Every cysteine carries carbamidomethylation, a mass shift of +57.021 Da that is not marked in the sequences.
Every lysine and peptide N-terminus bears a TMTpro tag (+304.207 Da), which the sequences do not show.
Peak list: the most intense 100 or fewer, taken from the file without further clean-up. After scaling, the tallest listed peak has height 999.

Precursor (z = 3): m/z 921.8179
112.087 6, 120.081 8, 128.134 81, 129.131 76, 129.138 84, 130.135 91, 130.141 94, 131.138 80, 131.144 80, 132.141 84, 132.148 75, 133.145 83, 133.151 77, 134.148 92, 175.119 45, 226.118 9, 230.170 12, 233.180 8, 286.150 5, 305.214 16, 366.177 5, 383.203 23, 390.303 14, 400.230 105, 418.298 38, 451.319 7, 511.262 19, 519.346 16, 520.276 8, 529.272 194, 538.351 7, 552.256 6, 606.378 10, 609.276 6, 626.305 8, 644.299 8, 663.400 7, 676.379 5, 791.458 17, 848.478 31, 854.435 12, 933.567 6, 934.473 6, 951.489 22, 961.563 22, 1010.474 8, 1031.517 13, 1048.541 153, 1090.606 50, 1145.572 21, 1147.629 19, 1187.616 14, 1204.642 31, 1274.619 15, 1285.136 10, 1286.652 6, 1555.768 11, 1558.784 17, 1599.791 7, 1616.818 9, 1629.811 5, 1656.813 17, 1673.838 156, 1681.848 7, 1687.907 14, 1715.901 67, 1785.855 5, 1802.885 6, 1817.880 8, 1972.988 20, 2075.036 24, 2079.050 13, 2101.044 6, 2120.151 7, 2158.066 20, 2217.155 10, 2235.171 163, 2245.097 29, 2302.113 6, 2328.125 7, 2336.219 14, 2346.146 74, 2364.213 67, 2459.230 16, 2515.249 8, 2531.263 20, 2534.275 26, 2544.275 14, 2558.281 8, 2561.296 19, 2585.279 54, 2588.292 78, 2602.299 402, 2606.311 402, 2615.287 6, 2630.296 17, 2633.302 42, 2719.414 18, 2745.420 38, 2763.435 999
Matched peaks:
| m/z | ion |
|---|---|
| 112.087 | imm(R-NH3) |
| 128.134 | reporter ion |
| 129.131 | reporter ion |
| 129.138 | reporter ion |
| 130.135 | reporter ion |
| 130.141 | reporter ion |
| 131.138 | reporter ion |
| 131.144 | reporter ion |
| 132.141 | reporter ion |
| 132.148 | reporter ion |
| 133.145 | reporter ion |
| 133.151 | reporter ion |
| 134.148 | reporter ion |
| 175.119 | y1 |
| 286.150 | y2-NH3 |
| 305.214 | intact tag |
| 383.203 | y3-NH3 |
| 390.303 | a1 |
| 400.230 | y3 |
| 418.298 | b1 |
| 511.262 | y4-H2O |
| 519.346 | b2 |
| 520.276 | PPPLD internal |
| 529.272 | y4 |
| 606.378 | b3 |
| 644.299 | y5 |
| 663.400 | b4 |
| 791.458 | b5 |
| 848.478 | b6 |
| 854.435 | y7 |
| 933.567 | a7 |
| 951.489 | y8 |
| 961.563 | b7 |
| 1031.517 | y9-NH3 |
| 1048.541 | y9 |
| 1090.606 | b8 |
| 1147.629 | b9 |
| 1187.616 | y10-NH3 |
| 1204.642 | y10 |
| 1286.652 | b21-NH3 2+ |
| 1599.791 | y13-NH3 |
| 1616.818 | y13 |
| 1656.813 | y14-NH3 |
| 1673.838 | y14 |
| 1687.907 | a13 |
| 1715.901 | b13 |
| 1785.855 | y15-NH3 |
| 1802.885 | y15 |
| 1972.988 | y17 |
| 2101.044 | y18 |
| 2120.151 | b17 |
| 2158.066 | y19 |
| 2217.155 | b18-H2O |
| 2235.171 | b18 |
| 2245.097 | y20 |
| 2328.125 | y21-H2O |
| 2336.219 | a19 |
| 2346.146 | y21 |
| 2364.213 | b19 |
| 2763.435 | prec |
Possible peptides:
- LTSGQGLEGPWERPPPLDEPQR: 99%
Elemental formula: C116[13C]7H192N32[15N]2O38 | Monoisotopic mass: 2762.4312 Da | Mass error: +0.2 ppm | Cleavages seen: 17 of 21

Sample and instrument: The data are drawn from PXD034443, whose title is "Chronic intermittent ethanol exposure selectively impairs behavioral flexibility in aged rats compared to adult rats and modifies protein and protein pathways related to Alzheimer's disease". Sample origin: Rattus norvegicus. Sample details: material: hippocampus; time: aged (70 weeks old at start); tmt mix: ethanol gavage and water gavage rats; fraction: 22. Proteolysis: trypsin. Source instrument: Q Exactive HF.